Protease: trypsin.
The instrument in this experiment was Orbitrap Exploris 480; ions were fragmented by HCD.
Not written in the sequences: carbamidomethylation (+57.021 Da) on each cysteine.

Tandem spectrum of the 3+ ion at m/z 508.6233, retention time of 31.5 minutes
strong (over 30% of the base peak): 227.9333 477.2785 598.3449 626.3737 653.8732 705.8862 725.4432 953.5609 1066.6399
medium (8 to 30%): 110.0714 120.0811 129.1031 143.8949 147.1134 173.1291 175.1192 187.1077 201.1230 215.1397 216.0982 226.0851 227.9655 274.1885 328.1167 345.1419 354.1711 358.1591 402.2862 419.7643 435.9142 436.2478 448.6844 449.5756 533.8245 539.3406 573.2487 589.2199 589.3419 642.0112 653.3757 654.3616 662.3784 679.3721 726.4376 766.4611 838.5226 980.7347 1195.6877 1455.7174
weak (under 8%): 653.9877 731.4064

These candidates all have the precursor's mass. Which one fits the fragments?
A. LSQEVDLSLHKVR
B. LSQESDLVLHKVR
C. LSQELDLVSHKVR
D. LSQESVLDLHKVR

C: LSQELDLVSHKVR.

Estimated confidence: confident
What each peak is: 626.3737 is y5; 725.4432 is y6; 953.5609 is y8; 705.8862 is y12++; 1066.6399 is y9; 477.2785 is y8++; 598.3449 is y10++; 533.8245 is y9++; 589.3419 is y10-H2O++; 173.1291 is a2; 539.3406 is y4; 216.0982 is internal SQ; 838.5226 is y7; 402.2862 is y3; 345.1419 is internal SQE; 653.3757 is y11-H2O++; 175.1192 is y1; 110.0714 is imm H; 201.1230 is b2; 419.7643 is y7++; 1195.6877 is y10; 187.1077 is internal VS; 358.1591 is internal ELD; 274.1885 is y2; 662.3784 is y11++